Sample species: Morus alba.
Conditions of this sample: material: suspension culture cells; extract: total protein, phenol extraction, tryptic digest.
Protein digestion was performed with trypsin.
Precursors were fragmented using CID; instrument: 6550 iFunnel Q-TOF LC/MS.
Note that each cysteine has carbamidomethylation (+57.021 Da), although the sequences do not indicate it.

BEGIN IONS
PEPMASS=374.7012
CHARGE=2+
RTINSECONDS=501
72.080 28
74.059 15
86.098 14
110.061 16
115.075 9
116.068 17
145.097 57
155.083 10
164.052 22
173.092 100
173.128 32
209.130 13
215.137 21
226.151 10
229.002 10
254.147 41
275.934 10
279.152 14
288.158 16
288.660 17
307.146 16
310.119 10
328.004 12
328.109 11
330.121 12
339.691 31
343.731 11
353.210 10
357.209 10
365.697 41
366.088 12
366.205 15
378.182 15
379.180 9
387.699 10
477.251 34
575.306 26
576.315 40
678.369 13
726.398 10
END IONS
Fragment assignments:
307.146: y2
378.182: y3
477.251: y4
576.315: y5
288.660: y5++
173.092: b2
155.083: b2-H2O
254.147: b3-H2O
145.097: a2
365.697: parent-H2O++
72.080: imm(V)
74.059: imm(T)
Ranked matches:
1) ATVVACK (highly likely)
Mods: only the fixed ones
Chemical formula: C31H57N9O10S
Monoisotopic mass: 747.3949 Da
Matched intensity: 50%